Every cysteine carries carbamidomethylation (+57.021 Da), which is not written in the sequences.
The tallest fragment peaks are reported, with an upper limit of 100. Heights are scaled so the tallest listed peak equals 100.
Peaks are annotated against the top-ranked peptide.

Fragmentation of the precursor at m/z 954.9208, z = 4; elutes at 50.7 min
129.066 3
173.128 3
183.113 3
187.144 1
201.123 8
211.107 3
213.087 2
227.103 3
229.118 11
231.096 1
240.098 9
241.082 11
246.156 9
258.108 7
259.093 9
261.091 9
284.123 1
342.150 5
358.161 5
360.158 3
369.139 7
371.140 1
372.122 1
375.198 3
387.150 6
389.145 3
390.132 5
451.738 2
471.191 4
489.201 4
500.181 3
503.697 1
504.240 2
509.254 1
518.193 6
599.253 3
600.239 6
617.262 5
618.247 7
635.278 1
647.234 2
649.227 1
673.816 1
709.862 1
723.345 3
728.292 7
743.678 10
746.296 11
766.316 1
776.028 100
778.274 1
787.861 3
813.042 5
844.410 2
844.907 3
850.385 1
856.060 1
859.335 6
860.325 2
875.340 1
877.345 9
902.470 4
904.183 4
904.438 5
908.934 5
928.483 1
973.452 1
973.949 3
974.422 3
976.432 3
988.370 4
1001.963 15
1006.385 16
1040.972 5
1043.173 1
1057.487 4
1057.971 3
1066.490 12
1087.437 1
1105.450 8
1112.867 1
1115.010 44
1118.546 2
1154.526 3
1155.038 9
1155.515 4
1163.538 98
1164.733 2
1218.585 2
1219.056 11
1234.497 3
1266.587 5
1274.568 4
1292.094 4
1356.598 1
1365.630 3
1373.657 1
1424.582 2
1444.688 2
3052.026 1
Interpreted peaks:
246.16,y2
375.20,y3
504.24,y4
902.47,y7
451.74,y7++
509.25,y8++
673.82,y11++
723.35,y12++
787.86,y13++
844.41,y14++
908.93,y15++
973.45,y16++
1001.96,y17++
1066.49,y18++
1115.01,y19++
743.68,y19+++
1163.54,y20++
776.03,y20+++
1292.09,y22++
1356.60,y23++
229.12,b2
360.16,b3
489.20,b4
618.25,b5
746.30,b6
877.35,b7
1006.39,b8
1105.45,b9
1234.50,b10
1057.49,y18-H2O++
1057.97,y18-NH3++
1154.53,y20-H2O++
1155.04,y20-NH3++
1219.06,y21-NH3++
211.11,b2-H2O
342.15,b3-H2O
471.19,b4-H2O
600.24,b5-H2O
728.29,b6-H2O
859.34,b7-H2O
860.33,b7-NH3
988.37,b8-H2O
1087.44,b9-H2O
201.12,a2
227.10,int. PE
231.10,int. EE-CO
240.10,int. EQ-H2O
241.08,int. EE-H2O
258.11,int. EQ
259.09,int. EE
261.09,int. ME
284.12,int. PEG
358.16,int. EVE
369.14,int. EEQ-H2O
372.12,int. MEE-H2O
387.15,int. EEQ
390.13,int. MEE
518.19,int. MEEQ
973.95,y16++ isotope
Leading candidate: EVMEEQMEVEEQPPEGEEIEVAEEDRLEEEAR
Est. probability: 99%
Calculated mass: 3815.6513 Da
Precursor mass error: +0.7 ppm
Protein's organism: Homo sapiens
Residues the ladder does not order: E1-V2, E11-Q12, A22-E24, R26-E28, A31-R32

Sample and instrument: The biological source of the sample is Homo sapiens. Cleaved with trypsin. Spectra were acquired by HCD fragmentation.